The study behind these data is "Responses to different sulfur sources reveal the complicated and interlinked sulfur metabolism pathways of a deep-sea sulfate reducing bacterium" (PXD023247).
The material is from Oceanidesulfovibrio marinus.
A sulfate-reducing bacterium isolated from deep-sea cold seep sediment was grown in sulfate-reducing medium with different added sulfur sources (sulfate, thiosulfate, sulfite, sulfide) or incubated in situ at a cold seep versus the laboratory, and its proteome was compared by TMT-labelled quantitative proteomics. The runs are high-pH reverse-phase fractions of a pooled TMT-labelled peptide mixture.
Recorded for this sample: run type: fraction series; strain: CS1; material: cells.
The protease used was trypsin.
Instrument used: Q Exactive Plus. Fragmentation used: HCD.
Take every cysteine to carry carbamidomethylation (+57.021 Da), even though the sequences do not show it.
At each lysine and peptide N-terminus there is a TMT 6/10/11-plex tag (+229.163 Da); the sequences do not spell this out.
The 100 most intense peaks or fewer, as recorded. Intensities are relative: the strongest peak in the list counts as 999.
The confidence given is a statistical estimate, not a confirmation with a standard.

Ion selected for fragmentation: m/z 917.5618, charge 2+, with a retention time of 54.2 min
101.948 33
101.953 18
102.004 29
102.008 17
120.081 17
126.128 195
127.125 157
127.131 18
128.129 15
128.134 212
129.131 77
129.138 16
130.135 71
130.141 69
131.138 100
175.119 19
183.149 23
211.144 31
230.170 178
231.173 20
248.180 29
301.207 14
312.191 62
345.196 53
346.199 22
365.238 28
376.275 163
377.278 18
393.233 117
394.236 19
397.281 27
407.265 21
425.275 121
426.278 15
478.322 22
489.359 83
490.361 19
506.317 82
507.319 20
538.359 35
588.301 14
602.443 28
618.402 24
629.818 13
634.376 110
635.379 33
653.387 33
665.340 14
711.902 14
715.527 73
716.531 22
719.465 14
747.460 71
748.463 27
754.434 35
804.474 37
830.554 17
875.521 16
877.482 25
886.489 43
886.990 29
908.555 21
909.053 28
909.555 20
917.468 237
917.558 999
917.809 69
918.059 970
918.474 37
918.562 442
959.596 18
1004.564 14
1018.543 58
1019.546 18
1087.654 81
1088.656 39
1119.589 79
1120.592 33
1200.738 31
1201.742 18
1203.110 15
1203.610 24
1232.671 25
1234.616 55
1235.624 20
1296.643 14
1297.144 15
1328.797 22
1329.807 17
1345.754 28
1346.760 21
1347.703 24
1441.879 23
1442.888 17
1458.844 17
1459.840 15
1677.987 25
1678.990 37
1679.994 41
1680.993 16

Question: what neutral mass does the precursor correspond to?
1833.109 Da. Working: subtract the proton mass 1.00728 from the m/z, then multiply by 2.

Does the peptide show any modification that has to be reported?
None to report.

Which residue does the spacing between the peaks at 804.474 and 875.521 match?
Measured gap 71.047 versus residue mass 71.037: a match to alanine (A).

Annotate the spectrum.
376.275 -> y1, 489.359 -> y2, 602.443 -> y3, 715.527 -> y4, 830.554 -> y5, 959.596 -> y6, 1087.654 -> y8, 1200.738 -> y9, 1328.797 -> y10, 1441.879 -> y11, 393.233 -> b1, 506.317 -> b2, 634.376 -> b3, 747.460 -> b4, 804.474 -> b5, 875.521 -> b6, 1004.564 -> b7, 1119.589 -> b8, 1232.671 -> b9, 1345.754 -> b10, 1458.844 -> b11, 365.238 -> a1, 478.322 -> a2, 719.465 -> a4, 908.555 -> precursor-H2O++, 917.558 -> precursor++, 230.170 -> intact tag, 126.128 -> tag reporter, 127.125 -> tag reporter, 127.131 -> tag reporter, 128.129 -> tag reporter, 128.134 -> tag reporter, 129.131 -> tag reporter, 129.138 -> tag reporter, 130.135 -> tag reporter, 130.141 -> tag reporter, 131.138 -> tag reporter, 231.173 -> intact tag M+1, 377.278 -> y1 M+1, 394.236 -> b1 M+1, 490.361 -> y2 M+1, 507.319 -> b2 M+1, 635.379 -> b3 M+1, 716.531 -> y4 M+1, 748.463 -> b4 M+1, 909.053 -> precursor-H2O++ M+1, 909.555 -> precursor-H2O++ M+2, 918.059 -> precursor++ M+1, 918.562 -> precursor++ M+2, 1088.656 -> y8 M+1, 1120.592 -> b8 M+1, 1201.742 -> y9 M+1, 1329.807 -> y10 M+1, 1346.760 -> b10 M+1, 1442.888 -> y11 M+1, 1459.840 -> b11 M+1

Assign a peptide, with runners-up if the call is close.
YIQIGAEDLILK
Match confidence: firm

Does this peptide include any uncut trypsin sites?
No.